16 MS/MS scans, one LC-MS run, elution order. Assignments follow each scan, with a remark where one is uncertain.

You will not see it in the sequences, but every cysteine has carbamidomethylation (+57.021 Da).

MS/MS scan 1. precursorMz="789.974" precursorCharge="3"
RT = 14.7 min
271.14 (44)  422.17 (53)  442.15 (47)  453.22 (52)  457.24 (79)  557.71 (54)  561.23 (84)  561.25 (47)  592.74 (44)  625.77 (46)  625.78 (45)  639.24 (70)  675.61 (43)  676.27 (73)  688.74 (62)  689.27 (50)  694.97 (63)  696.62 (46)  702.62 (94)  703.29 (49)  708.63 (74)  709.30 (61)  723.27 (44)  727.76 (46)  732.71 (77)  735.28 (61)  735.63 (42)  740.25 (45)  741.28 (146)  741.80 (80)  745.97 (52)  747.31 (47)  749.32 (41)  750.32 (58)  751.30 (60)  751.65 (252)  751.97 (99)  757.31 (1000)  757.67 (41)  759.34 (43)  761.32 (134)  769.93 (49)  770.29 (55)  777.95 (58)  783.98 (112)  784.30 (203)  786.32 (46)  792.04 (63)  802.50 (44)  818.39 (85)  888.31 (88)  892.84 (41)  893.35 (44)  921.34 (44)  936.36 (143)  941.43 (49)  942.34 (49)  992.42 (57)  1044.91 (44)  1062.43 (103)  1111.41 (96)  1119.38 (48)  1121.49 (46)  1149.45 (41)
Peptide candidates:
  REAYNDS(+79.97)SDEESSSHHGPGVQ (0.45)
  REAYNDSS(+79.97)DEESSSHHGPGVQ (0.40)
The doubt is over which residue is modified.
Ion assignments for the first candidate: 457.24: y5; 818.39: y8; 453.22: y9^2+; 1121.49: y11; 561.25: y11^2+; 625.77: y12^2+; 749.32: b6; 688.74: b11^2+; 1111.41: b20^2+; 761.32: y15-H3PO4^2+; 1149.45: b10-H3PO4; 770.29: b14-H3PO4^2+; 1062.43: b20-H3PO4^2+; 757.31: p-H3PO4^3+; 783.98: p-H2O^3+; 784.30: p-NH3^3+

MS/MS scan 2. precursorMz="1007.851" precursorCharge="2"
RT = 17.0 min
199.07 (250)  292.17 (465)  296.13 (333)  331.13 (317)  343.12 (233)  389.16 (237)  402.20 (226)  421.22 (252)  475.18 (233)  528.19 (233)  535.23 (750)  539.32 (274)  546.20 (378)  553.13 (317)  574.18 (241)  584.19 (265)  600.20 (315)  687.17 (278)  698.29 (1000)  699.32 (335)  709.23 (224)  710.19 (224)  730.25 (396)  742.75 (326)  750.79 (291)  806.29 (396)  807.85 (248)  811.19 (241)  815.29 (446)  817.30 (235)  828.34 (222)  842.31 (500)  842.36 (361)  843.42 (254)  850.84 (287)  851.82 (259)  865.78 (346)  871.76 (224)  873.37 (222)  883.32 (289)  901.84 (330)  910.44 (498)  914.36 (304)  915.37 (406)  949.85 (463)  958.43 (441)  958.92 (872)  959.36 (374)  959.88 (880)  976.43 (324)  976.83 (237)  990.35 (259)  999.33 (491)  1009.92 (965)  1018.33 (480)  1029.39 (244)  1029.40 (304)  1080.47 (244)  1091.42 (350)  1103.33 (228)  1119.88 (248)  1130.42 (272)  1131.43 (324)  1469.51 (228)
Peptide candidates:
  DTAEEDS(+79.97)GTDSEYDESGK (0.85)
  DTAEEDSGT(+79.97)DSEYDESGK (0.05)
The doubt is over which residue is modified.
Ion assignments for the first candidate: 535.23: y5; 698.29: y6; 914.36: y8; 1029.39: y9; 546.20: b5; 402.20: y4-H2O; 815.29: y15-H3PO4^2+; 528.19: b5-H2O; 730.25: b7-H3PO4; 999.33: p-NH3^2+

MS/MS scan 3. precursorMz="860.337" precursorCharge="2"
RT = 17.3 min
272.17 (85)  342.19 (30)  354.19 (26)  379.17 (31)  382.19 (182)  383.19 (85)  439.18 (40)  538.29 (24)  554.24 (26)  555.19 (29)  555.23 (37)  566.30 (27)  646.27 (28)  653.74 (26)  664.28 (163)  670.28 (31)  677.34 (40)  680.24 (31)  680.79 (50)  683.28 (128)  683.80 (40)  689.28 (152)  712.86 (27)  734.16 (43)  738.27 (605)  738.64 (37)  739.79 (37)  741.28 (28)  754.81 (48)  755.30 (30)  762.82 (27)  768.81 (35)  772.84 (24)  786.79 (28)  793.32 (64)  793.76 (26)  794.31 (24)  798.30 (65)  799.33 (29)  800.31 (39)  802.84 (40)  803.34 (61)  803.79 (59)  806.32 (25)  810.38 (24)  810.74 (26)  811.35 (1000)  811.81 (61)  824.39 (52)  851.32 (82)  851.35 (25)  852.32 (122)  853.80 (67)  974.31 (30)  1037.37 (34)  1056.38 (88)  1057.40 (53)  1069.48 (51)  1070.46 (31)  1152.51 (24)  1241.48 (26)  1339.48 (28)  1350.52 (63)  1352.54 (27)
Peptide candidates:
  LMHGDEDEEPQS(+79.97)PR (0.99)
Ion assignments: 272.17: y2; 439.18: y3; 664.28: y5; 793.32: y6; 1037.37: y8; 738.27: y12^2+; 803.79: y13^2+; 382.19: b3; 554.24: b5; 683.28: b6; 798.30: b7; 1056.38: b9; 566.30: y5-H3PO4; 646.27: y5-H2O; 824.39: y7-H3PO4; 689.28: y12-H3PO4^2+; 754.81: y13-H3PO4^2+; 1350.52: b12-H3PO4; 354.19: a3; 811.35: p-H3PO4^2+; 851.32: p-H2O^2+

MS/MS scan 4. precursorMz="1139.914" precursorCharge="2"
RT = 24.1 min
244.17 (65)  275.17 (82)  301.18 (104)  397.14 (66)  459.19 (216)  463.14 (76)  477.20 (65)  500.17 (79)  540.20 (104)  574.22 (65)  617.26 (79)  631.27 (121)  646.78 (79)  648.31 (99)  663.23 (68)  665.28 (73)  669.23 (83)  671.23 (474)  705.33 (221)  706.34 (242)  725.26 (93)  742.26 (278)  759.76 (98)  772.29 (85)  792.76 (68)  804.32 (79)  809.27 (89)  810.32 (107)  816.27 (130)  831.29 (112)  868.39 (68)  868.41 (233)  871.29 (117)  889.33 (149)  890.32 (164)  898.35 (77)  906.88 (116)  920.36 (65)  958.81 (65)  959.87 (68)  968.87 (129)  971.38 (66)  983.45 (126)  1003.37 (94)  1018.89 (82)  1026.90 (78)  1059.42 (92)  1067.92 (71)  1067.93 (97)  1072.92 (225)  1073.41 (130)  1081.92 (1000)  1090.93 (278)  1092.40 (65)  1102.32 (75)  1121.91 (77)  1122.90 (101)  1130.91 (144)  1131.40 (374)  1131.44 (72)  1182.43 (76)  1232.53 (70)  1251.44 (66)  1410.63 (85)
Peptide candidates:
  EPDYS(+79.97)DAENGHDYGSSETPK with an M+1 precursor (0.75)
  anything else (0.25)
Ion assignments: 244.17: y2; 648.31: y6; 705.33: y7; 868.41: y8; 983.45: y9; 968.87: y17^2+; 959.87: y17-H2O^2+; 574.22: b5-H3PO4; 889.33: b8-H3PO4; 1003.37: b9-H3PO4; 958.81: b17-NH3^2+; 1130.91: p-NH3^2+; 706.34: y7 isotope; 1131.40: p-NH3^2+ isotope

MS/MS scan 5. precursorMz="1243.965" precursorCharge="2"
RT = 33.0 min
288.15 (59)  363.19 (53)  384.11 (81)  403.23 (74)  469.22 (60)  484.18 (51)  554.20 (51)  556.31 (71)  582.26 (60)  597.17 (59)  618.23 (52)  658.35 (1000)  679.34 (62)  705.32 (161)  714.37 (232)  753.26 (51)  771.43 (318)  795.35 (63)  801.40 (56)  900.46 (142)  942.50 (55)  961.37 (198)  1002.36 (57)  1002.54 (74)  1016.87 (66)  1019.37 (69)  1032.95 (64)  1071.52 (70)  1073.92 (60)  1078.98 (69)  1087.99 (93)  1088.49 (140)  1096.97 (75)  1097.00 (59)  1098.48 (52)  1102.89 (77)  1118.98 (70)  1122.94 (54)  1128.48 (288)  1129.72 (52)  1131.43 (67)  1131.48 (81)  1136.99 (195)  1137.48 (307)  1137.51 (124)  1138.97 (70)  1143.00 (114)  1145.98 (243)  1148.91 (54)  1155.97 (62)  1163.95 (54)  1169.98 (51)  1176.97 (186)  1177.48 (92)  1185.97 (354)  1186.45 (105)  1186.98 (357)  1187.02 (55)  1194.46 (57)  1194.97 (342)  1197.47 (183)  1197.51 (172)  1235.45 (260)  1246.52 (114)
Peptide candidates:
  EPLENS(+79.97)AS(+79.97)ESS(+79.97)DTELPEKER (0.15)
  EPLENS(+79.97)ASES(+79.97)S(+79.97)DTELPEKER (0.10)
  EPLENSAS(+79.97)ES(+79.97)S(+79.97)DTELPEKER (0.10)
  EPLENSAS(+79.97)ESS(+79.97)DT(+79.97)ELPEKER (0.05)
  anything else (0.60)
The doubt is over which residue is modified.
Ion assignments for the first candidate: 658.35: y5; 771.43: y6; 900.46: y7; 469.22: b4; 1019.37: b9-H3PO4; 1194.97: p-H3PO4^2+; 1235.45: p-NH3^2+

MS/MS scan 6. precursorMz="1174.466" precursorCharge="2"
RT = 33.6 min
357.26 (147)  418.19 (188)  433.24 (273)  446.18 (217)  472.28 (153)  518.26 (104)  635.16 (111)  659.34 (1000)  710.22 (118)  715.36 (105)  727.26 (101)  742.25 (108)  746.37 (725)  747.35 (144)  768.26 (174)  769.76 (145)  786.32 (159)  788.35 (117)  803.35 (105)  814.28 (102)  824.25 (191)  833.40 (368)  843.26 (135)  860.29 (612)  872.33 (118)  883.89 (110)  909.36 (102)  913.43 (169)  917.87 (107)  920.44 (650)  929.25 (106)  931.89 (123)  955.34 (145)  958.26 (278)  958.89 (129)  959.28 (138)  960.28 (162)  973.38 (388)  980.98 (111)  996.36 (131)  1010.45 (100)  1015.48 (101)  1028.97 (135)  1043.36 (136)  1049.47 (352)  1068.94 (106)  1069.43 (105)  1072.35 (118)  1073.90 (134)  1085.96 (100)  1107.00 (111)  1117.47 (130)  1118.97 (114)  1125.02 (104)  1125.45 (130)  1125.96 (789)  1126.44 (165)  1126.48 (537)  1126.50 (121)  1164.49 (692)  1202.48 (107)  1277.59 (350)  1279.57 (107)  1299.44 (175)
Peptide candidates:
  TSQES(+79.97)DDDILDESSSPEGTQK (0.85)
  TS(+79.97)QESDDDILDESSSPEGTQK (0.05)
  T(+79.97)SQESDDDILDESSSPEGTQK (0.05)
The doubt is over which residue is modified.
Ion assignments for the first candidate: 433.24: y4; 659.34: y6; 746.37: y7; 833.40: y8; 920.44: y9; 1049.47: y10; 1164.49: y11; 1277.59: y12; 446.18: b4; 958.26: b8; 1299.44: b11; 860.29: b8-H3PO4; 973.38: b9-H3PO4; 418.19: a4

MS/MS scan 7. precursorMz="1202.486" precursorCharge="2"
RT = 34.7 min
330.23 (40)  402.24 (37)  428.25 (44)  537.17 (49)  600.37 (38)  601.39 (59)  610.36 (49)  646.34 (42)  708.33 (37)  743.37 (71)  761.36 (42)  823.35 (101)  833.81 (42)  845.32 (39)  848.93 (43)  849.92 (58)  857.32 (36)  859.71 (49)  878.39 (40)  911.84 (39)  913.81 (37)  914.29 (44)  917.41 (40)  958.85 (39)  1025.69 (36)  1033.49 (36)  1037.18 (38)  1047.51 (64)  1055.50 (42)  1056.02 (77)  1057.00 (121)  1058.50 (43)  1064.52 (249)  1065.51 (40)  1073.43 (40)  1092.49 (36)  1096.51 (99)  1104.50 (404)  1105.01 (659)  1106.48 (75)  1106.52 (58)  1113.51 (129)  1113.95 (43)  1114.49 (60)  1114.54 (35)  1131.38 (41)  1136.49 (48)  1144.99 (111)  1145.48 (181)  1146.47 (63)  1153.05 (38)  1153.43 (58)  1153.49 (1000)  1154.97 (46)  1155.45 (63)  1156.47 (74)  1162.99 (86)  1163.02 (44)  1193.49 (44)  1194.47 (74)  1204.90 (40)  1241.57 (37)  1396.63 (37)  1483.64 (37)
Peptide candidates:
  RRDS(+79.97)LDSSTEAS(+79.97)GS(+79.97)DVVLGGR (0.10)
  RRDS(+79.97)LDSS(+79.97)TEASGS(+79.97)DVVLGGR (0.10)
  RRDS(+79.97)LDS(+79.97)STEASGS(+79.97)DVVLGGR (0.10)
  RRDS(+79.97)LDSS(+79.97)TEAS(+79.97)GSDVVLGGR (0.05)
  anything else (0.65)
The doubt is over which residue is modified.
Ion assignments for the first candidate: 402.24: y4; 600.37: y6; 708.33: b5; 823.35: b6; 1396.63: y14-H3PO4; 1483.64: y15-H3PO4; 1153.49: p-H3PO4^2+; 1193.49: p-H2O^2+

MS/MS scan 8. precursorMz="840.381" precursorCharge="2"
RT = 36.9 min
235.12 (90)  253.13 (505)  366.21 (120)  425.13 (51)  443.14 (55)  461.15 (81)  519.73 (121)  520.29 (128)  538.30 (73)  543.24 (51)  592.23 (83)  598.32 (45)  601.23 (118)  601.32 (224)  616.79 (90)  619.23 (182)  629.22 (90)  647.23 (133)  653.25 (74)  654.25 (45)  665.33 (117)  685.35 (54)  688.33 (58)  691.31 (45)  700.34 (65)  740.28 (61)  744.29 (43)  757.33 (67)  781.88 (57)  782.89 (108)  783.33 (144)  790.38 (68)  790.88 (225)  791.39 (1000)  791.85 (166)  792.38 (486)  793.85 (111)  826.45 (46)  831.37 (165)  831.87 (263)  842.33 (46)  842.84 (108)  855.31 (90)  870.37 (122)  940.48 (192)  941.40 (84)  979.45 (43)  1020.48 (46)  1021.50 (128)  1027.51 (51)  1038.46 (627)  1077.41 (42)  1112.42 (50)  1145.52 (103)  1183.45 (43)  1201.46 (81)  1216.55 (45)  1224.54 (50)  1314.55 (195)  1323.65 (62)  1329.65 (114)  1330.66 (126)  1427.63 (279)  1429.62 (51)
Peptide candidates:
  KDS(+79.97)LESDSSTAIIPH (0.75)
  anything else (0.25)
Ion assignments: 253.13: y2; 366.21: y3; 940.48: y9; 1027.51: y10; 653.25: b5; 740.28: b6; 855.31: b7; 1201.46: b11; 601.23: b11^2+; 1314.55: b12; 1427.63: b13; 757.33: b7-H3PO4; 1112.42: b10-H2O; 1183.45: b11-H2O; 592.23: b11-H2O^2+; 1216.55: b12-H3PO4; 1329.65: b13-H3PO4; 665.33: b13-H3PO4^2+; 791.39: p-H3PO4^2+; 831.37: p-H2O^2+; 831.87: p-NH3^2+; 1330.66: b13-H3PO4 isotope

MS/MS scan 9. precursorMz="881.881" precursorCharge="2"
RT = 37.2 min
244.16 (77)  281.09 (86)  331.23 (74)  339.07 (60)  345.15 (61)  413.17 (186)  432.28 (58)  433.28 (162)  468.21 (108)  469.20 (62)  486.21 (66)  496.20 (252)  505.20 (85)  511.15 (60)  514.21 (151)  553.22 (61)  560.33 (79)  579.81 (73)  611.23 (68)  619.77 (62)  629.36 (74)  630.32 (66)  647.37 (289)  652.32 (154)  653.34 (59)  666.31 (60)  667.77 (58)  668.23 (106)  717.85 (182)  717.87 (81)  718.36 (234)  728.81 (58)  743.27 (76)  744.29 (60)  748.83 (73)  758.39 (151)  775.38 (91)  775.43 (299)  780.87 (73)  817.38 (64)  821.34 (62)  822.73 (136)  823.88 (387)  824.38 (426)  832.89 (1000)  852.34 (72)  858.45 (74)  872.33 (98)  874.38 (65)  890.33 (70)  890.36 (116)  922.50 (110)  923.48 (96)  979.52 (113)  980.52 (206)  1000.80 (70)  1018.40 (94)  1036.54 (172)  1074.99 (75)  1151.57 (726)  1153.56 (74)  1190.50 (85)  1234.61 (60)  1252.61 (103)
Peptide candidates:
  DDLS(+79.97)TN(+0.98)GGFQSQTAIK (0.90)
Ion assignments: 331.23: y3; 432.28: y4; 647.37: y6; 775.43: y7; 922.50: y8; 979.52: y9; 1036.54: y10; 1151.57: y11; 1252.61: y12; 629.36: y6-H2O; 1234.61: y12-H2O; 717.87: y14-H3PO4^2+; 775.38: y15-H3PO4^2+; 413.17: b4-H3PO4; 514.21: b5-H3PO4; 1018.40: b10-H3PO4; 832.89: p-H3PO4^2+

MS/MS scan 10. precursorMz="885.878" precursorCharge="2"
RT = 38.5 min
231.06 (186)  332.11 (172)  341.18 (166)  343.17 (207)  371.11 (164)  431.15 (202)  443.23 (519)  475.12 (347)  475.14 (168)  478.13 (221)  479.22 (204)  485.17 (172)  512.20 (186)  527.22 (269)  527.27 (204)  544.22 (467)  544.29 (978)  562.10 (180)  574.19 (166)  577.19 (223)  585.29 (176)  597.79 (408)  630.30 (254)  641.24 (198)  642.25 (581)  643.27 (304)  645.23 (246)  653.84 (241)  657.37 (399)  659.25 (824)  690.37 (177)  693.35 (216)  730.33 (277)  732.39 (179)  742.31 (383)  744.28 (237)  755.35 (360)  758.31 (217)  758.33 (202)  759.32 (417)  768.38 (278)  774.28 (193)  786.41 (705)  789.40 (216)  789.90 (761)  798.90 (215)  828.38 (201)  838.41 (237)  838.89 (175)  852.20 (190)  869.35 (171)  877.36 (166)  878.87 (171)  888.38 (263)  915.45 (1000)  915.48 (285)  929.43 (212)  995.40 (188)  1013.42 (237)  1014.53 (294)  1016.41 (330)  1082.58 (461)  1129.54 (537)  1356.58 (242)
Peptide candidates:
  ALDDEDVEELTAS(+79.97)QR (0.98)
Ion assignments: 642.25: y5; 755.35: y6; 1013.42: y8; 1356.58: y11; 544.22: b5; 659.25: b6; 758.31: b7; 1016.41: b9; 443.23: y4-H3PO4; 544.29: y5-H3PO4; 657.37: y6-H3PO4; 786.41: y7-H3PO4; 915.45: y8-H3PO4; 995.40: y8-H2O; 1014.53: y9-H3PO4; 1129.54: y10-H3PO4; 641.24: b6-H2O; 869.35: b8-H2O; 877.36: p-NH3^2+; 231.06: int DD; 475.12: int DDED

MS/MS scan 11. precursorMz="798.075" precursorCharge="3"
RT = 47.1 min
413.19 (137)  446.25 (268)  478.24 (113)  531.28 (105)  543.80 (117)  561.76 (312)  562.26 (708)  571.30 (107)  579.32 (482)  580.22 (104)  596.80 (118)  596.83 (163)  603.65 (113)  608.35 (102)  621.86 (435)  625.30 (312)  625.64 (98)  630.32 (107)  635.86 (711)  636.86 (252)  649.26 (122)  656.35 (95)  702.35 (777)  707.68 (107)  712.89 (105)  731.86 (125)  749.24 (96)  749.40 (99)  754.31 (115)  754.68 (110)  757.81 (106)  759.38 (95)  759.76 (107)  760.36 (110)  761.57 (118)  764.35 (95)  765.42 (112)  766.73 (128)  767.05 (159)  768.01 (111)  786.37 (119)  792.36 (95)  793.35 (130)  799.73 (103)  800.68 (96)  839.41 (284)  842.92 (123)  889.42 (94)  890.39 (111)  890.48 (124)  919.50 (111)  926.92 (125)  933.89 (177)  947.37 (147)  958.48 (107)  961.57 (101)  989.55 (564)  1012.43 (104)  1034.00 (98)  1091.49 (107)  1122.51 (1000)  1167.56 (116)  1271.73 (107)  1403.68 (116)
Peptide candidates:
  PGRPLSPANVPALPGETVTS(+79.97)PVR (0.65)
  PGRPLSPANVPALPGET(+79.97)VTSPVR (0.15)
  PGRPLSPANVPALPGETVT(+79.97)SPVR (0.10)
The doubt is over which residue is modified.
Ion assignments for the first candidate: 839.41: y7; 1122.51: y10; 561.76: y10^2+; 1403.68: y13; 702.35: y13^2+; 608.35: b6; 890.48: b9; 989.55: b10; 543.80: b11^2+; 579.32: b12^2+; 635.86: b13^2+; 919.50: b19-NH3^2+; 765.42: p-H3PO4^3+

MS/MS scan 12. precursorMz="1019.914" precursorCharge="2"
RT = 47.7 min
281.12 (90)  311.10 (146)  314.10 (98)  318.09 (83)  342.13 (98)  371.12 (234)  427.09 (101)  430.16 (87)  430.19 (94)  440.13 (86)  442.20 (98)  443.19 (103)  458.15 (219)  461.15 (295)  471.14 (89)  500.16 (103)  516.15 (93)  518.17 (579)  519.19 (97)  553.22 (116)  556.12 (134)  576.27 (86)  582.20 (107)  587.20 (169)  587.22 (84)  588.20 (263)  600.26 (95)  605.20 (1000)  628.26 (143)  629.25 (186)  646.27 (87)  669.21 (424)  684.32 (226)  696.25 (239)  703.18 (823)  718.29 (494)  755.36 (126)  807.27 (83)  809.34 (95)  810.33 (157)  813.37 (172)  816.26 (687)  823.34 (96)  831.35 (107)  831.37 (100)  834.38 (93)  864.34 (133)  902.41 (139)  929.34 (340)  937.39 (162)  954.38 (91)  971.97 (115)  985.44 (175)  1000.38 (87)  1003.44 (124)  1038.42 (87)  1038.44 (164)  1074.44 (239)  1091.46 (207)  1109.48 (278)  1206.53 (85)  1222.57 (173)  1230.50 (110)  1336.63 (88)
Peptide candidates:
  LNSDDTYQTALLSGS(+79.97)DEE with an M+1 precursor (0.95)
Ion assignments: 703.18: y6; 816.26: y7; 929.34: y8; 1000.38: y9; 430.19: b4; 646.27: b6; 809.34: b7; 937.39: b8; 1038.44: b9; 1109.48: b10; 1222.57: b11; 461.15: y4-H3PO4; 518.17: y5-H3PO4; 605.20: y6-H3PO4; 718.29: y7-H3PO4; 831.37: y8-H3PO4; 902.41: y9-H3PO4; 1003.44: y10-H3PO4; 628.26: b6-H2O; 629.25: b6-NH3; 1091.46: b10-H2O; 318.09: int SDD

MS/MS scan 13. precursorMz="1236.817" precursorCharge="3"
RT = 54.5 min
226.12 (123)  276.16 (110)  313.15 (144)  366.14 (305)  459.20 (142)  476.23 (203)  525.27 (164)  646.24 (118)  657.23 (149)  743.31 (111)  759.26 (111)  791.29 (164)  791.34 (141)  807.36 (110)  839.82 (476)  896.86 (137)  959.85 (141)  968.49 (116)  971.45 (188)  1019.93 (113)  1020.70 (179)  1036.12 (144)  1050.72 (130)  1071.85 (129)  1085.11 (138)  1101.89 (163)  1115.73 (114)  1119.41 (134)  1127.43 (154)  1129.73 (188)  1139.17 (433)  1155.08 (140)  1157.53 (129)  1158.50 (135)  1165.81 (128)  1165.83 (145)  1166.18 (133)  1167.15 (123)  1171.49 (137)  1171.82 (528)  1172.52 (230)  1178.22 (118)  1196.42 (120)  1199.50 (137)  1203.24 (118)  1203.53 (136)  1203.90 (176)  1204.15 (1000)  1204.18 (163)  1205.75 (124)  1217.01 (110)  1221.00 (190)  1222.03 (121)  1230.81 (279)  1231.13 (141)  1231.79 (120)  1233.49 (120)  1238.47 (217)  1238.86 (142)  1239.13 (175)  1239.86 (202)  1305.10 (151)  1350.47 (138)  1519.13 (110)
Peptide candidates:
  S(+79.97)LEET(+79.97)LHTVDLSSDDDLPHDEEALEDS(+79.97)AEEK (0.20)
  S(+79.97)LEETLHT(+79.97)VDLSSDDDLPHDEEALEDS(+79.97)AEEK (0.10)
  S(+79.97)LEETLHTVDLS(+79.97)SDDDLPHDEEALEDS(+79.97)AEEK (0.05)
  anything else (0.65)
The doubt is over which residue is modified.
Ion assignments for the first candidate: 276.16: y2; 476.23: y4; 791.29: y13^2+; 839.82: y14^2+; 743.31: b12^2+; 459.20: y4-NH3; 1019.93: y18-H3PO4^2+; 1221.00: y22-H3PO4^2+; 1204.15: p-H3PO4^3+; 1230.81: p-H2O^3+; 1231.13: p-NH3^3+

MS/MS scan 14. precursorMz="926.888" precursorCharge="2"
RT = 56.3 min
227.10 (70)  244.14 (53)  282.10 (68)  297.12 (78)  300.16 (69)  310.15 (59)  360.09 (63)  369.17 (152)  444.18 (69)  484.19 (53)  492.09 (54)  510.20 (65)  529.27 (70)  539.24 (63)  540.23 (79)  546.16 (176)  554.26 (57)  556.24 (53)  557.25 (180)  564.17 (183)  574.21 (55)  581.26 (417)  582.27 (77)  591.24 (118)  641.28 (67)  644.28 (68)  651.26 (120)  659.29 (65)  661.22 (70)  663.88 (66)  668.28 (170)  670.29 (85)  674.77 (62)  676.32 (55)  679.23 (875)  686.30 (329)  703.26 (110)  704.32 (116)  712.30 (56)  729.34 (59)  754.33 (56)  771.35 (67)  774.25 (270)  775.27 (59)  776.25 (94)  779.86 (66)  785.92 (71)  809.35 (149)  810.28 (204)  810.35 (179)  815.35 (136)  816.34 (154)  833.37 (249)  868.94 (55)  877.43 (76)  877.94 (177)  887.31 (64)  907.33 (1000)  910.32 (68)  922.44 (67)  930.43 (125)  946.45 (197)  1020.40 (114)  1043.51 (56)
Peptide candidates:
  ELENAEFIPMPDS(+79.97)PSP (0.95)
Ion assignments: 300.16: y3; 679.23: y6; 810.28: y7; 907.33: y8; 1020.40: y9; 557.25: b5; 686.30: b6; 833.37: b7; 946.45: b8; 1043.51: b9; 369.17: y4-H3PO4; 564.17: y5-H2O; 581.26: y6-H3PO4; 661.22: y6-H2O; 712.30: y7-H3PO4; 809.35: y8-H3PO4; 922.44: y9-H3PO4; 539.24: b5-H2O; 540.23: b5-NH3; 815.35: b7-H2O; 816.34: b7-NH3; 444.18: int ENAE

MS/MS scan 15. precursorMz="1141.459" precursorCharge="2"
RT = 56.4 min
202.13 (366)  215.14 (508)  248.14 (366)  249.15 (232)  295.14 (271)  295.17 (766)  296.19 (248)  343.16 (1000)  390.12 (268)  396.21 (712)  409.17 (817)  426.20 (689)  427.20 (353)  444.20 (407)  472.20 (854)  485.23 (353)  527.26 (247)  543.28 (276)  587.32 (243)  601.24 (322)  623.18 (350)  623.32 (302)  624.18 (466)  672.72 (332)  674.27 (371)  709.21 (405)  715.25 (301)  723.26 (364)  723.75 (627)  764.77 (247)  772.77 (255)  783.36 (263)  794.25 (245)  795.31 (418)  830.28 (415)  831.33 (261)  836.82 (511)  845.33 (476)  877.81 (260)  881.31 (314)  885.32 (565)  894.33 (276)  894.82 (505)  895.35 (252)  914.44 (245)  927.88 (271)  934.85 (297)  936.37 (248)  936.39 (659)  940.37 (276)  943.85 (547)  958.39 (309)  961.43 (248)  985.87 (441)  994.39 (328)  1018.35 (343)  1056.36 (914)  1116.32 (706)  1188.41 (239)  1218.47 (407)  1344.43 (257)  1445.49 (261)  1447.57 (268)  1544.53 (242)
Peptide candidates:
  SLPGES(+79.97)EEM(+15.99)MEEVDQVTLY (0.50)
  S(+79.97)LPGESEEM(+15.99)MEEVDQVTLY (0.35)
  anything else (0.15)
The doubt is over which residue is modified.
Ion assignments for the first candidate: 295.17: y2; 396.21: y3; 1056.36: b9; 1445.49: b12; 1544.53: b13; 958.39: b9-H3PO4; 1218.47: b11-H3PO4

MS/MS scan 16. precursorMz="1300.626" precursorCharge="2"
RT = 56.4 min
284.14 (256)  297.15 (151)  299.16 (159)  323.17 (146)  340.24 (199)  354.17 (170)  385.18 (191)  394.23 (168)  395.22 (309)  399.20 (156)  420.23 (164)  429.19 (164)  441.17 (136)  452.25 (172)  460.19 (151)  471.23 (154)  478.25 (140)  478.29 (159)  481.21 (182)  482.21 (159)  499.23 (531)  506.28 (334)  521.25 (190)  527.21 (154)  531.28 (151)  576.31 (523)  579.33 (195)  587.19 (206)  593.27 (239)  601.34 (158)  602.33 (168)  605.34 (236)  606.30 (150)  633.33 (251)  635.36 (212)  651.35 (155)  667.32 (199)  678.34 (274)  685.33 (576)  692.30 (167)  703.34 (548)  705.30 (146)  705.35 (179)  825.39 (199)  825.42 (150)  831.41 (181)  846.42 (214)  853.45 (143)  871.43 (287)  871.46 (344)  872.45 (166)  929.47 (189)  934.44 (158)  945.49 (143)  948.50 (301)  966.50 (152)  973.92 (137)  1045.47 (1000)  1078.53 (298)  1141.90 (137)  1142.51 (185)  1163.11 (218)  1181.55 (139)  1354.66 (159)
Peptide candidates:
  GVSS(+79.97)PIAGPAQPPPWPQPAPWSQPA (0.35)
  RPAEDQRPAGMLPNKT(+79.97)PRGSWR (0.20)
  GVS(+79.97)SPIAGPAQPPPWPQPAPWSQPA (0.05)
  anything else (0.40)
Ion assignments for the first candidate: 685.33: y6; 1078.53: y10; 692.30: b7; 1045.47: b11; 1142.51: b12; 385.18: y4-NH3; 667.32: y6-H2O; 651.35: b8-H3PO4

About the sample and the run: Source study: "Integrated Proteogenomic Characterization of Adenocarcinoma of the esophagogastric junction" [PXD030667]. Organism(s): Homo sapiens. Digest: trypsin. Recorded on autoflex.